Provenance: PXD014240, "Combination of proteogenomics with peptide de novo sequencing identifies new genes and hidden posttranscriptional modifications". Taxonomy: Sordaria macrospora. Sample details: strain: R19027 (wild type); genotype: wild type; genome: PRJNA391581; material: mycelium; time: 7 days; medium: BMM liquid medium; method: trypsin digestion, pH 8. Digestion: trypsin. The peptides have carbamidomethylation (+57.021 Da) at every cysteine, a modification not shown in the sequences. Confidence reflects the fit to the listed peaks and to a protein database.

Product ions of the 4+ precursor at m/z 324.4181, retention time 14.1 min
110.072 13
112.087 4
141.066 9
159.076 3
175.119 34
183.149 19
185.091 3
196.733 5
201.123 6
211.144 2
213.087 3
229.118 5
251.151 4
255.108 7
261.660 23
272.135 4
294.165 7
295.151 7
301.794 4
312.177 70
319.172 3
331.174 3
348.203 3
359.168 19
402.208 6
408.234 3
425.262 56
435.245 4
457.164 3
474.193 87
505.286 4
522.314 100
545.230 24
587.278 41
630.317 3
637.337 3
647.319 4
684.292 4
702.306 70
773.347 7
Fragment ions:
522.314: y4
474.193: internal DRSD
312.177: y2
425.262: y3
175.119: y1
545.230: b5
261.660: y4^2
183.149: internal PL-28
359.168: internal DRS
110.072: Imm-H
773.347: b7
295.151: y2-17
294.165: y2-18
201.123: internal DI-28
229.118: internal DI
112.087: Imm-R-17
505.286: y4-17
251.151: internal LH
272.135: internal DR
185.091: internal DP-28
159.076: a2
637.337: y5
319.172: y5^2
408.234: y3-17
213.087: internal DP
348.203: internal PLH
211.144: internal PL
Candidates, best first:
1) ADRSDIDPLHR [confident]
Precursor mass error: +0.6 ppm | Matched intensity: 76% | Backbone bonds with an ion: 6 of 10 | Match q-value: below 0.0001 | Protein: Uncharacterized protein (SMACR_00600, A0A8S8ZKL8) | Location: 195-205 | Neutral mass: 1293.643 Da